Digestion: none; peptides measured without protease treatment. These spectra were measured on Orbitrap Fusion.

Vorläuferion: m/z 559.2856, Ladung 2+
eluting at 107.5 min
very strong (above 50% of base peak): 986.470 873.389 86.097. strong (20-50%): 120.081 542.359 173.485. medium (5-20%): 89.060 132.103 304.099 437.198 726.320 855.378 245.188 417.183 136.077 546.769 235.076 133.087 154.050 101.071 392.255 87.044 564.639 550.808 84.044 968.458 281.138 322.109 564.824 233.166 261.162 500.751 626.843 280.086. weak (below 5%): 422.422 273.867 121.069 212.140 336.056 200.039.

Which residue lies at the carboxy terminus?
Leucine or isoleucine, written L/I.

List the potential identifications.
SM[Oxidation]SIYQFLI
Chance of being right: 0.99

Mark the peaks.
m/z 84.044: Imm-Q-NH3
m/z 86.097: Imm-L/I
m/z 101.071: Imm-Q
m/z 120.081: Imm-F
m/z 132.103: y1
m/z 136.077: Imm-Y
m/z 233.166: int. FL-CO
m/z 235.076: b2
m/z 245.188: y2
m/z 261.162: int. FL
m/z 304.099: b3-H2O
m/z 322.109: b3
m/z 392.255: y3
m/z 417.183: b4-H2O
m/z 726.320: b6
m/z 855.378: b7-H2O
m/z 873.389: b7
m/z 968.458: b8-H2O
m/z 986.470: b8

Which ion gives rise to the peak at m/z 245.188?
m/z 245.188 is due to y2, that is, the last 2 residues (LI), charge 1+.

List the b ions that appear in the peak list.
b2, b3, b6, b7 and b8.

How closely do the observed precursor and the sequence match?
The error is +3.7 ppm relative to the theoretical m/z of 559.2835.